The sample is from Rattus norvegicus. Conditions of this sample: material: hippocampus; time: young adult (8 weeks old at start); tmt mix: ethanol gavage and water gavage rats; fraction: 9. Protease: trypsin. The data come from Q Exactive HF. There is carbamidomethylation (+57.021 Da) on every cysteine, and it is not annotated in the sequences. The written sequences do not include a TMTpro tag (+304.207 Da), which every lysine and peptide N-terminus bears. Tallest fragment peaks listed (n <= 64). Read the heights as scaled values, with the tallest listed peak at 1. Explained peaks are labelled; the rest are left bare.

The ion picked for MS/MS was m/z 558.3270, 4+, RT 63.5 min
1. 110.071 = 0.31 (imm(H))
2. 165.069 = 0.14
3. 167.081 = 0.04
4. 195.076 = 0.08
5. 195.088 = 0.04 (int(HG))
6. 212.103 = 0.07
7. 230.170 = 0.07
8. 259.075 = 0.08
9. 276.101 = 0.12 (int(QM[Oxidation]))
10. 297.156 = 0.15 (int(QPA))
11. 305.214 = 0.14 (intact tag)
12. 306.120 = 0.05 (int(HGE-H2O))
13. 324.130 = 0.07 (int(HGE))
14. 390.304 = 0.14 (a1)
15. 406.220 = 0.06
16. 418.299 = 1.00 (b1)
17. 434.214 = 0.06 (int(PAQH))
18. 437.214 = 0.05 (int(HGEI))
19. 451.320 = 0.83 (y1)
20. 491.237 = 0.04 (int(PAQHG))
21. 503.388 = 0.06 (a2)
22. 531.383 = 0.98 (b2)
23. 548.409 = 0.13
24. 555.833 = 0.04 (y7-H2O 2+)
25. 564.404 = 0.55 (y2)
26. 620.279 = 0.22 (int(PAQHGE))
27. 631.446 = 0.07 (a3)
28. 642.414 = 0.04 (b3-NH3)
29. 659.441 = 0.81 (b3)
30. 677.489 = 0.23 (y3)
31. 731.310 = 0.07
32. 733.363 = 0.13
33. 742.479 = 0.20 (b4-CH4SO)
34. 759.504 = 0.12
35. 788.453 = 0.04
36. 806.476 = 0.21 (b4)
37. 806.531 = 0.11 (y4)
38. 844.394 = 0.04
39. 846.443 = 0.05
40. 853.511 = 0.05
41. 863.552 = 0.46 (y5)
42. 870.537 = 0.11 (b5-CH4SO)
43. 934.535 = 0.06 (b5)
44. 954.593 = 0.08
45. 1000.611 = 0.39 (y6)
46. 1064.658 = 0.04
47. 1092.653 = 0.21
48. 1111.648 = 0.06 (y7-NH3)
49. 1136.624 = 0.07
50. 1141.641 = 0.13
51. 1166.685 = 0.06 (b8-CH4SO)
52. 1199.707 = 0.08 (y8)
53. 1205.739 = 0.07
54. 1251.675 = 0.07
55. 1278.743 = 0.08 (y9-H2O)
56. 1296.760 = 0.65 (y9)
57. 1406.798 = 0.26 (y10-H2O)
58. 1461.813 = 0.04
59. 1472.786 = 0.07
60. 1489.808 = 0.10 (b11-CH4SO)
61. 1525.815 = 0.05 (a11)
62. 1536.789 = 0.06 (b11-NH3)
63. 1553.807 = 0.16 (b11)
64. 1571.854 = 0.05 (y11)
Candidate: LLQM[Oxidation]QPAQHGEIIK, 99%
Chemical formula: C87[13C]14H170N22[15N]4O27S
Cleavages seen: 12 of 13
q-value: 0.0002
Residues the ladder does not order: A7-Q8